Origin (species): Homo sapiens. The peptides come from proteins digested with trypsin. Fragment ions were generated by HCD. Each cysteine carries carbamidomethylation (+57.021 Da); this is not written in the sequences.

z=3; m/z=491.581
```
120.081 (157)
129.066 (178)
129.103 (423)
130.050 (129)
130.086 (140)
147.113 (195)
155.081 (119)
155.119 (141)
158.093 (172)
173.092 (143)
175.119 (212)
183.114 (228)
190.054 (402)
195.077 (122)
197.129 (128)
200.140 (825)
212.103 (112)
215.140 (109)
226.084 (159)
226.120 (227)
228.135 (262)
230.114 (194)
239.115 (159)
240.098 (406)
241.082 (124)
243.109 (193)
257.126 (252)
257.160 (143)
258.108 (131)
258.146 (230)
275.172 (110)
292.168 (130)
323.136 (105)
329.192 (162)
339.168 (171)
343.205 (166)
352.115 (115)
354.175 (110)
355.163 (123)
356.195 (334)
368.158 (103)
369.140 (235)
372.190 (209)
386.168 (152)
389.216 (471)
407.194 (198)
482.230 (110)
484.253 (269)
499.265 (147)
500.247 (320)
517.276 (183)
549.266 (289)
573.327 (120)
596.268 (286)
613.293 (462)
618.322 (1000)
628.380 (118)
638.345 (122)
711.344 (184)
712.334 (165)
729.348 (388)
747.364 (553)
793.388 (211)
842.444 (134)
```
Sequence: NLQQELETQNQK
ID confidence: 90%
Modifications: none
Molecular formula: C60H101N19O24
Monoisotopic mass: 1471.7267 Da
Explained intensity: 61%
Backbone bonds with an ion: 10 of 11
Taxon: Homo sapiens
Ions assigned:
129.103	y1-18
130.086	y1-17
147.113	y1
200.140	a2
212.103	internal TQ-18
228.135	b2
230.114	internal TQ
240.098	internal QE-18
243.109	internal QN
257.126	internal QQ
257.160	y2-18
258.108	internal QE
258.146	y2-17
275.172	y2
339.168	b3-17
356.195	b3
368.158	internal QQE-18
372.190	y3-17
386.168	internal QQE
389.216	y3
484.253	b4
499.265	y4-18
500.247	y4-17
517.276	y4
596.268	b5-17
613.293	b5
618.322	y5
729.348	y6-18
747.364	y6
842.444	y7-18